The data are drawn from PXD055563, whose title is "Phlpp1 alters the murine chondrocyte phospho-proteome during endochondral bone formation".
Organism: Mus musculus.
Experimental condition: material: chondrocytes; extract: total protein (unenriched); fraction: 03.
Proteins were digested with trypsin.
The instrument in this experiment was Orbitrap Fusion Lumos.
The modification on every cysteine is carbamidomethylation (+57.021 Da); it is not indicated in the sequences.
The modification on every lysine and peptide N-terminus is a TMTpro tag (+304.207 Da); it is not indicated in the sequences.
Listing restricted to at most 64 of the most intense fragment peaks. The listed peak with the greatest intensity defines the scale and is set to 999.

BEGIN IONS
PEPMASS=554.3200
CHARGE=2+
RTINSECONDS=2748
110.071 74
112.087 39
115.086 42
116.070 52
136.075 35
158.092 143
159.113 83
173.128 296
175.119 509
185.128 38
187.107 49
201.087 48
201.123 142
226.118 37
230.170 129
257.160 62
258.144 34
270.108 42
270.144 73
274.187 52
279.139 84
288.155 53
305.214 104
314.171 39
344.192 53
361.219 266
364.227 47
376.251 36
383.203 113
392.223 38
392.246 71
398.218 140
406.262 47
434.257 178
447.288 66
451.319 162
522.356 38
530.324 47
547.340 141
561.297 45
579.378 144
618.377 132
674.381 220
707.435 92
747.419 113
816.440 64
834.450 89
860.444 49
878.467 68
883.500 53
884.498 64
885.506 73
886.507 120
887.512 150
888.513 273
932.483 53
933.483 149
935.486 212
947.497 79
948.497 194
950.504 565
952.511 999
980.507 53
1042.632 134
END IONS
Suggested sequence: EIAESVR, tentative; ELAESVR, tentative
I/L variants: identical fragment masses.
Observed mass: 1106.625 Da
What each peak is for the leading candidate: y1 (175.119); y2 (274.187); y3 (361.219); y5 (561.297); y6 (674.381); b1 (434.257); b2 (547.340); b3 (618.377); b4 (747.419); b5 (834.450); y1-NH3 (158.092); y2-NH3 (257.160); y3-NH3 (344.192); b5-H2O (816.440); a1 (406.262); internal-IAE (314.171); imm(R-NH3) (112.087); intact tag (305.214)